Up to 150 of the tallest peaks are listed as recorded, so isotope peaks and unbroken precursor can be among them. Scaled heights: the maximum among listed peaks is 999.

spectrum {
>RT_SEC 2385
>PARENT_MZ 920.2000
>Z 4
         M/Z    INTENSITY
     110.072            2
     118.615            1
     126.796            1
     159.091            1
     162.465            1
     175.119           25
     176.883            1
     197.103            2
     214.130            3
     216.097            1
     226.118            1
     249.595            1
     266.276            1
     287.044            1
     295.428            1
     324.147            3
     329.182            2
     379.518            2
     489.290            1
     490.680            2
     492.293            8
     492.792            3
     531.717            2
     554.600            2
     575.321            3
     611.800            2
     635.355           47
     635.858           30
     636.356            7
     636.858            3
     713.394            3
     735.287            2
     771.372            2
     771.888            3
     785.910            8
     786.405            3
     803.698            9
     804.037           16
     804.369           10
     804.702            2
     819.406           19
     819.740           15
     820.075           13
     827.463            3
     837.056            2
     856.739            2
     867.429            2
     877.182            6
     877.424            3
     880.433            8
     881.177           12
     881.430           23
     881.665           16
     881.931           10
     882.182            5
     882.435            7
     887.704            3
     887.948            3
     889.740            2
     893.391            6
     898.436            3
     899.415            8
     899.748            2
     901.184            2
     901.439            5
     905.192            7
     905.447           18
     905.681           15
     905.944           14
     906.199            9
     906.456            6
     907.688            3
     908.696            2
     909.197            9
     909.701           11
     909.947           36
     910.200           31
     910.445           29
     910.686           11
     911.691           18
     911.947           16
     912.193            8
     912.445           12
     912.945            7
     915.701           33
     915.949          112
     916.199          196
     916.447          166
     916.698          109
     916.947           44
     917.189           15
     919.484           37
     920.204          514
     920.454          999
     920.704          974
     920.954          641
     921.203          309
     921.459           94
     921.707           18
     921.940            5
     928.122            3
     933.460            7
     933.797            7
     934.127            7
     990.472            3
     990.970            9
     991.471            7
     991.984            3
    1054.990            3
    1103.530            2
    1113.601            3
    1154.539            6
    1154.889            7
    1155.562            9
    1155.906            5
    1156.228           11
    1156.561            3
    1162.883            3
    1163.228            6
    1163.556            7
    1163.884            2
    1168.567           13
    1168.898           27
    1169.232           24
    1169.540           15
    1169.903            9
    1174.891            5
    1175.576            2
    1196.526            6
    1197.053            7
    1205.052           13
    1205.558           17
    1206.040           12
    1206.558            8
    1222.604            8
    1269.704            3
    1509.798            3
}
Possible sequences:
1) GRQYVFERGEYRHWNEWDASQPQLQSVRR (0.90)
Modified residues: none
Calculated monoisotopic mass: 3676.7784 Da
Intensity explained: 80%
Taxon: Homo sapiens
Precursor neutral mass: 3676.771 Da
Residues whose order the peaks leave open: Q3-E7, G9-E10, Y11-E16, W17-D18, A19-Q21, P22-R28
Interpreted peaks: 110.072 imm(H), 159.091 imm(W), 175.119 y1, 197.103 b2-NH3, 214.130 b2, 329.182 int(LQS), 492.293 y8++, 492.792 y8++ isotope, 611.800 b10++, 635.355 y11++, 635.858 y11++ isotope, 636.356 y11++ 2nd isotope, 636.858 y11++ 3rd isotope, 785.910 y13++, 786.405 y13++ isotope, 803.698 b18+++, 804.037 b18+++ isotope, 804.369 b18+++ 2nd isotope, 804.702 b18+++ 3rd isotope, 819.406 y19+++, 819.740 y19+++ isotope, 820.075 y19+++ 2nd isotope, 880.433 b7, 881.430 y21+++, 905.944 y28++++, 906.199 y28++++ isotope, 906.456 y28++++ 2nd isotope, 915.701 p-H2O++++, 915.949 p-NH3++++, 916.199 p-NH3++++ isotope, 916.447 p-NH3++++ 2nd isotope, 916.698 p-NH3++++ 3rd isotope, 920.204 p++++, 920.454 p++++ isotope, 920.704 p++++ 2nd isotope, 920.954 p++++ 3rd isotope, 933.460 y22+++, 933.797 y22+++ isotope, 934.127 y22+++ 2nd isotope, 1155.562 y27+++, 1155.906 y27+++ isotope, 1168.567 b28+++, 1168.898 b28+++ isotope, 1169.232 b28+++ 2nd isotope, 1205.052 b18++, 1205.558 b18++ isotope, 1222.604 b10, 1269.704 y11

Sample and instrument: Sample from Homo sapiens. Protease: trypsin. MS2 fragmentation method: HCD.